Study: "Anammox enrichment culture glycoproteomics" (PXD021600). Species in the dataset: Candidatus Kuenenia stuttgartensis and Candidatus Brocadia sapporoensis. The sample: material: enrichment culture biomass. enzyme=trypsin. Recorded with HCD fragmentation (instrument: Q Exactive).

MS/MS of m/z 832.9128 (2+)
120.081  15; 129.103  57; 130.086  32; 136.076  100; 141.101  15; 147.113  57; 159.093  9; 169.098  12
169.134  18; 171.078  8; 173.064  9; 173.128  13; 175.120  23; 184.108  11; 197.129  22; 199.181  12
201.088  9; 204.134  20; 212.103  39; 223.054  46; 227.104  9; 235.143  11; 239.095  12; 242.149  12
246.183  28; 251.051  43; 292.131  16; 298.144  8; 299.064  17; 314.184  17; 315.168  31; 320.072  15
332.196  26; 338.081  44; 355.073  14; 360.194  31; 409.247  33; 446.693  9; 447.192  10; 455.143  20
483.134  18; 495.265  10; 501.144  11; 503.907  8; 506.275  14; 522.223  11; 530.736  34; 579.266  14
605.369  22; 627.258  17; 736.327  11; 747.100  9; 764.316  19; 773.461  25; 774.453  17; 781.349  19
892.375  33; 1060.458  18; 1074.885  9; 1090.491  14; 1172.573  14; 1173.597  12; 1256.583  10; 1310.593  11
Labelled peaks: y1-H2O (129.103) | y1-NH3 (130.086) | Y immonium (136.076) | y1 (147.113) | W immonium (159.093) | a2 (184.108) | b2 (212.103) | y2 (246.183) | internal-PVY (360.194) | y3 (409.247) | b7^2 (446.693) | b7^2 isotope (447.192) | b9-NH3^2 (522.223) | b9^2 (530.736) | b10^2 (579.266) | y5 (605.369) | b5 (627.258) | b6 (764.316) | y7 (773.461) | b7 (892.375) | b9 (1060.458) | b11 (1256.583)
Top hit: PNWNDHQPAPVYVK
Probability correct: 99%
Modifications: none | Elemental formula: C77H109N21O21 | Precursor mass error: +0.2 ppm | Bond coverage: 9 of 13 | Source protein: Hydrazine synthase subunit alpha (kuste2861, Q1Q0T2) | Location: 405-418 | Species: Kuenenia stuttgartiensis